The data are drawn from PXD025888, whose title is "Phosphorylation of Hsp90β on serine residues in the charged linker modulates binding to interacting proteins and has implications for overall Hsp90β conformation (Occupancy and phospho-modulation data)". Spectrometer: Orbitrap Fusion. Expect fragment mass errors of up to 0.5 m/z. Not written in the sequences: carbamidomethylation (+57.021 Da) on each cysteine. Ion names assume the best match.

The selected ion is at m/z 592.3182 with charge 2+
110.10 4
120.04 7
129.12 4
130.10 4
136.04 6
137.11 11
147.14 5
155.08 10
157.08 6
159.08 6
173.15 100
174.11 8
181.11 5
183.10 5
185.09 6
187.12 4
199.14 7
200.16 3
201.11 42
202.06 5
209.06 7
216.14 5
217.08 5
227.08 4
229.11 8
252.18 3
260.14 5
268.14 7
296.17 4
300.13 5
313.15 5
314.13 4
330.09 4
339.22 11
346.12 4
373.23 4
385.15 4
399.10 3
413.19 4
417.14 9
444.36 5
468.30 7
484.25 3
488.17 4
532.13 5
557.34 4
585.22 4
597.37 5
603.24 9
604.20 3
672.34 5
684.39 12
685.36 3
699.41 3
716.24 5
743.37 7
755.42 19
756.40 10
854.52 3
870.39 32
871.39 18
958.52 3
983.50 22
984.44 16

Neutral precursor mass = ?
Using (m/z − 1.00728) × 2, the mass is 1182.622 Da.

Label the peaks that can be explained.
155.08 [y1 +K[Label:13C(6)15N(2)]]; 268.14 [y2 +I]; 339.22 [y3 +A]; 468.30 [y4 +E]; 597.37 [y5 +E]; 684.39 [y6 +S]; 755.42 [y7 +A]; 870.39 [y8 +D]; 983.50 [y9 +L]; 201.11 [b2 +SL]; 716.24 [b7]; 137.11 [y1-H2O]; 183.10 [b2-H2O]; 296.17 [b3-H2O]; 173.15 [a2]; 685.36 [y6 isotope]; 756.40 [y7 isotope]; 871.39 [y8 isotope]; 984.44 [y9 isotope]

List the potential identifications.
SLLDASEEAIK[Label:13C(6)15N(2)] 0.99

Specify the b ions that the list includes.
b2 and b7.

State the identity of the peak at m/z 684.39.
It is y6 at m/z 684.39: the last 6 residues (SEEAIK), charge 1+.